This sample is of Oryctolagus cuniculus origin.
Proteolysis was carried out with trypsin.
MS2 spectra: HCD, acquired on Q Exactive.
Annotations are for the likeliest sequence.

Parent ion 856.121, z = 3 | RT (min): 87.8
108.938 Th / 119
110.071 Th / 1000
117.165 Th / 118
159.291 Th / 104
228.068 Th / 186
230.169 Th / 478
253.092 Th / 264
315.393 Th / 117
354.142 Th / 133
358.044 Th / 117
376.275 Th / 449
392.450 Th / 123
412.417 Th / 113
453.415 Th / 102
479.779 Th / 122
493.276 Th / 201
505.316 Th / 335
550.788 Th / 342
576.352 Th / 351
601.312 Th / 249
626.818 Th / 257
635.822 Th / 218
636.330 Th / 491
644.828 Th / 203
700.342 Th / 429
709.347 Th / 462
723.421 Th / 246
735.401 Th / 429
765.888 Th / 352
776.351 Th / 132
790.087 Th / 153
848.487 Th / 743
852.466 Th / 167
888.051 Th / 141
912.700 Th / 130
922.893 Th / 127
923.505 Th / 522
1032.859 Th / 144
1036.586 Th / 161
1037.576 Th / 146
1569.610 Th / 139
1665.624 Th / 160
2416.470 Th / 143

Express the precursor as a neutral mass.
2565.341 Da; that is (m/z − 1.00728) times 3.

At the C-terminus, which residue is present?
That is lysine (K).

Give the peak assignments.
imm. H = 110.071 | b5 = 848.487 | y6 = 923.505 | b3 = 636.330 | whole tag = 230.169 | b10++ = 709.347 | y1 = 376.275 | b10-H2O++ = 700.342 | b4 = 735.401 | b11++ = 765.888 | y3 = 576.352 | b7++ = 550.788 | y2 = 505.316 | HD internal = 253.092 | b8++ = 601.312 | y4 = 723.421 | b9-H2O++ = 635.822 | b9++ = 644.828 | b6++ = 493.276 | y5 = 852.466 | y7 = 1036.586 | HDT internal = 354.142

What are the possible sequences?
[TMT6plex]-YGWVLHDTSELIAEFAEK[TMT6plex]
Probability correct: 90%

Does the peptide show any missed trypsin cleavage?
No site was missed.

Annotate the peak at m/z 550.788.
The ion observed at m/z 550.788 is b7++. It represents the first 7 residues (YGWVLHD), charge 2+.

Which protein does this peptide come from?
Uncharacterized protein (LOC100344979, G1U612), residues 135 to 152.